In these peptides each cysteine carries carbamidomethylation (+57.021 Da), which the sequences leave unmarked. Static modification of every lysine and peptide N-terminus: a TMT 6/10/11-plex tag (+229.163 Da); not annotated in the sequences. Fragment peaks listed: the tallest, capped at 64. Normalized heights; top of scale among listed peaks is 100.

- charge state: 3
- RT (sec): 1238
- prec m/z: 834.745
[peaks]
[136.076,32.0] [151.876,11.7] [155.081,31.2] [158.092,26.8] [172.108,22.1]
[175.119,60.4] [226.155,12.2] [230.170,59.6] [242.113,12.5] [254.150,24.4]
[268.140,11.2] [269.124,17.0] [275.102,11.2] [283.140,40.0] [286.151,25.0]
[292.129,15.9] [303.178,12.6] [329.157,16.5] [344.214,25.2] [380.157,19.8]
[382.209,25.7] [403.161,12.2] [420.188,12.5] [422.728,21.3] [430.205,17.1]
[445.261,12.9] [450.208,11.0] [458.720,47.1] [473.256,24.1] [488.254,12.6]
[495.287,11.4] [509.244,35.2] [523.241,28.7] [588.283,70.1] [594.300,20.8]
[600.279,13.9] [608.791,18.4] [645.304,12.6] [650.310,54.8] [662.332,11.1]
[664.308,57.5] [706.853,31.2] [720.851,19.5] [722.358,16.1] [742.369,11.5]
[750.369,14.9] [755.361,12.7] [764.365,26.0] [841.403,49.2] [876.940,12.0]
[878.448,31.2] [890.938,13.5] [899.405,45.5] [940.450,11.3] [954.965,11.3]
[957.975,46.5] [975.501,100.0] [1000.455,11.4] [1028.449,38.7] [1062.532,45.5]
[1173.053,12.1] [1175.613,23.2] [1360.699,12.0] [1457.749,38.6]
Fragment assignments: 175.119 -> y_1 +R, 303.178 -> y_2 +Q, 594.300 -> y_4 +YQ, 722.358 -> y_5 +Q, 878.448 -> y_7 +GV, 975.501 -> y_8 +P, 488.254 -> y_8(2+), 1062.532 -> y_9 +S, 1175.613 -> y_10 +L, 1360.699 -> y_12 +GQ, 1457.749 -> y_13 +P, 957.975 -> y_17(2+), 344.214 -> b_1 +N, 473.256 -> b_2 +E, 588.283 -> b_3 +D, 645.304 -> b_4 +G, 458.720 -> b_6(2+) +RD, 523.241 -> b_7(2+) +E, 600.279 -> b_9(2+) +PG, 664.308 -> b_10(2+) +Q, 720.851 -> b_11(2+) +L, 764.365 -> b_12(2+) +S, 841.403 -> b_14(2+) +PG, 890.938 -> b_15(2+) +V, 954.965 -> b_16(2+) +Q, 158.092 -> y_1-17, 286.151 -> y_2-17, 899.405 -> b_6-17, 450.208 -> b_6-17(2+), 1028.449 -> b_7-17, 755.361 -> b_12-18(2+), 445.261 -> a_2, 155.081 -> PG internal, 242.113 -> SPG internal, 254.150 -> PGV internal, 283.140 -> PGQ internal, 292.129 -> QY internal, 329.157 -> DGR internal, 382.209 -> PGVQ internal, 420.188 -> QYQ internal, 136.076 -> immonium Y, 230.170 -> tag ion
Proposed peptides:
* NEDGRDEPGQLSPGVQYQQR (99%)
Modifications: only the fixed ones
Formula: C101[13C]4H165N32[15N]O38
Monoisotopic mass: 2501.2098 Da
Cleavages seen: 17 of 19
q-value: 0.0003
Taxon: Rattus norvegicus
Residues the ladder does not order: R5-D6, Y17-Q18

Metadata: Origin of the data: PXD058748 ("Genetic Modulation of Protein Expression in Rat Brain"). Sample source (organism): Rattus norvegicus. Sample details: material: whole brain. Proteolytic enzyme: trypsin. Instrument and fragmentation method: Orbitrap Fusion, HCD.